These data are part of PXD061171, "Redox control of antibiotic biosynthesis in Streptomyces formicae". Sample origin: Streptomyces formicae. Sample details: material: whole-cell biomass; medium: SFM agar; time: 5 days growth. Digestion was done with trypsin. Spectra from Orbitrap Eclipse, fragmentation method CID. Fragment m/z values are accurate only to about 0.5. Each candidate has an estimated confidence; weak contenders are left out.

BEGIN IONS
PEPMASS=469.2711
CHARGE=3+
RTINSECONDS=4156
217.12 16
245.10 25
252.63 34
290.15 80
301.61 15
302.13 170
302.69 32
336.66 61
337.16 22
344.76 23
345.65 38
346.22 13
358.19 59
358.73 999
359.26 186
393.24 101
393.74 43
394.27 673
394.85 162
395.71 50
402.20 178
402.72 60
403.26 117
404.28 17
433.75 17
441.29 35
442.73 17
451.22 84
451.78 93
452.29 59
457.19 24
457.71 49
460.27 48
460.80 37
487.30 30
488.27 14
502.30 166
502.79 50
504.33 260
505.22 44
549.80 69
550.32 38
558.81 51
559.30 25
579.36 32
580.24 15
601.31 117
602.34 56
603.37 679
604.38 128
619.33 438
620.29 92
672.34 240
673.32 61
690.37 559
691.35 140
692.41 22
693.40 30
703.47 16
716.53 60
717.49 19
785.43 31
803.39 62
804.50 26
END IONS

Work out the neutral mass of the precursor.
Mass (neutral) 1404.791 Da, computed as (m/z − 1.00728) × 3.

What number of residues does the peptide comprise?
It has 10 residues.

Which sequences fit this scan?
[TMTpro]-AQVLADTLDR, 99%

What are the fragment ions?
290.15: y2
403.26: y3
619.33: y5
690.37: y6
345.65: y6(2+)
803.39: y7
402.20: y7(2+)
603.37: b3
716.53: b4
358.73: b4(2+)
394.27: b5(2+)
502.30: b7(2+)
558.81: b8(2+)
601.31: y5-H2O
672.34: y6-H2O
393.24: y7-H2O(2+)
451.78: y8(2+) or b6(2+)
504.33: y4 or b2
404.28: y3 iso1
604.38: b3 iso1
620.29: y5 iso1
691.35: y6 iso1
717.49: b4 iso1
804.50: y7 iso1

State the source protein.
Isocitrate dehydrogenase [NADP] (J4032_23620, A0ABY3WN71), residues 624 to 633 (not unique: other genes encoding it, 1).

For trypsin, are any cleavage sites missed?
Zero missed sites.

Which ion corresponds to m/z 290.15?
The ion y2 gives the peak at m/z 290.15; it corresponds to the last 2 residues (DR), charge 1+.

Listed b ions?
b3, b4, b5, b7 and b8.